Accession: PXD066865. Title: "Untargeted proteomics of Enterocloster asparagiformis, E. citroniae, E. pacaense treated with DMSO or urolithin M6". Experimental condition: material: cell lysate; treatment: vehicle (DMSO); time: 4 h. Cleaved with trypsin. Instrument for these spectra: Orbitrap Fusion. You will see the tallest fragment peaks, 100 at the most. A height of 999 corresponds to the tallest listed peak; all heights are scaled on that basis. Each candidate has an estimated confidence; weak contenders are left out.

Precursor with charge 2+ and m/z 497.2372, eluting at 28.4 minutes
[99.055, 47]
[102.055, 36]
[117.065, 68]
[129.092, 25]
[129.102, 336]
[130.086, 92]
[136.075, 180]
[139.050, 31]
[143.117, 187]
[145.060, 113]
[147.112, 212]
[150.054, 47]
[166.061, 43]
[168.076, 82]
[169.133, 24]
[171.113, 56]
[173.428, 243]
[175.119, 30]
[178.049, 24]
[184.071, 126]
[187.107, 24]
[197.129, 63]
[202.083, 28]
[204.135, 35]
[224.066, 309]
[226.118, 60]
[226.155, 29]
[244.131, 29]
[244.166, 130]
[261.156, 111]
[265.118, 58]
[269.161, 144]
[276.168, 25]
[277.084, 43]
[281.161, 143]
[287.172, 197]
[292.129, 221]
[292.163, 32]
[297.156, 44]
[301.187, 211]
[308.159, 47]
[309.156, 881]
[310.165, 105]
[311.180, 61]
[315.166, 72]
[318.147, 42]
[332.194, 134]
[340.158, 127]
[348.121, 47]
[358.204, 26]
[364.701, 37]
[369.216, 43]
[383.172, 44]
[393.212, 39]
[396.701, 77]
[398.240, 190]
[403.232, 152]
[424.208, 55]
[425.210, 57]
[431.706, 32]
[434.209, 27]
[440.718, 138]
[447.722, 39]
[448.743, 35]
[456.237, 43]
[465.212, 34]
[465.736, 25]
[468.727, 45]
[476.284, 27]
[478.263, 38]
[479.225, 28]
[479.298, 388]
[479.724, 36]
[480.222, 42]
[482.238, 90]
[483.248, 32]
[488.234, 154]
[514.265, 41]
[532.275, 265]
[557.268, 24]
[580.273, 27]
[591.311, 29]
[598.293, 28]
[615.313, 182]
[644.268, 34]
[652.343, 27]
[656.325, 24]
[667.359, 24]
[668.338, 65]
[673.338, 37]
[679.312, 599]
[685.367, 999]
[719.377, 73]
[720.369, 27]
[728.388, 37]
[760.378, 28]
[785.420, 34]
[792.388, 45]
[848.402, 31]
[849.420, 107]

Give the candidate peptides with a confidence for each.
1. GSGIM(+15.99)EAANK: 0.99

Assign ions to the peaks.
immonium E at 102.055; a2 at 117.065; y1-H2O at 129.102; y1-NH3 at 130.086; b2 at 145.060; y1 at 147.112; b3-H2O at 184.071; b3 at 202.083; y2-NH3 at 244.131; y2 at 261.156; a4 at 287.172; b4-H2O at 297.156; y6-CH4SO^2 at 308.159; b4 at 315.166; int(GIM(+15.99)) at 318.147; y3 at 332.194; y6^2 at 340.158; int(M(+15.99)EA) at 348.121; y7-CH4SO^2 at 364.701; y8-CH4SO^2 at 393.212; y7^2 at 396.701; y4 at 403.232; y8^2 at 425.210; y9^2 at 468.727; precursor-H2O^2 at 488.234; y5-H2O at 514.265; y5 at 532.275; y6-CH4SO at 615.313; b7-H2O at 644.268; y6 at 679.312; y8-CH4SO at 785.420; y7 at 792.388; y8 at 849.420

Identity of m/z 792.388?
Peak m/z 792.388 -> y7: the last 7 residues (IMEAANK), charge 1+.

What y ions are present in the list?
y1, y2, y3, y4, y5, y6, y7, y8 and y9.